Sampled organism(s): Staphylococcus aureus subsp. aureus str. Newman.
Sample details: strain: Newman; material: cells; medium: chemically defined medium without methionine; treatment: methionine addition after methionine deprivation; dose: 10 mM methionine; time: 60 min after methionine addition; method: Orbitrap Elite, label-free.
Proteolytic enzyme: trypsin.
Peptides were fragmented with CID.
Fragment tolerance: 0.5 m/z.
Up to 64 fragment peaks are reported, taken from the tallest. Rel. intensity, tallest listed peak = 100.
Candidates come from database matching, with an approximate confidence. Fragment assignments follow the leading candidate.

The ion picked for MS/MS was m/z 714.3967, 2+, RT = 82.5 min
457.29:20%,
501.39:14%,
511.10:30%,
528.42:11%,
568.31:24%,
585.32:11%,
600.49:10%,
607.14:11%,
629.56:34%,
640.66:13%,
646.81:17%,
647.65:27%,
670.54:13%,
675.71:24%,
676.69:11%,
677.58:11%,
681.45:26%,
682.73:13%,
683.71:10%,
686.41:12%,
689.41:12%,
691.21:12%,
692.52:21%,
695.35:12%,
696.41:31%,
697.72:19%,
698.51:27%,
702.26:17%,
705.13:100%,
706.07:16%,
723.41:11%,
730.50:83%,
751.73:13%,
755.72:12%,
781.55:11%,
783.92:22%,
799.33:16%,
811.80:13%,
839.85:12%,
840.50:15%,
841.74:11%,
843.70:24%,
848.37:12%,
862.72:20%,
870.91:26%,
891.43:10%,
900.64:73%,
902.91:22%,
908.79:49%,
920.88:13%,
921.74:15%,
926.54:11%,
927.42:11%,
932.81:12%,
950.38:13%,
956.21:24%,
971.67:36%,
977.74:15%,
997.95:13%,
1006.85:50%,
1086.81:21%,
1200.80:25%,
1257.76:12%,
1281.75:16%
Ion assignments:
501.39: y5
629.56: y7
730.50: y8
843.70: y9
900.64: y10
971.67: y11
1086.81: y12
1200.80: y13
1257.76: y14
457.29: b4
528.42: b5
585.32: b6
698.51: b7
1281.75: b14
568.31: b6-NH3
681.45: b7-NH3
781.55: b8-H2O
705.13: p-H2O 2+
Candidate: (cam)-LGNDAGITGAAGLIK, probability 75%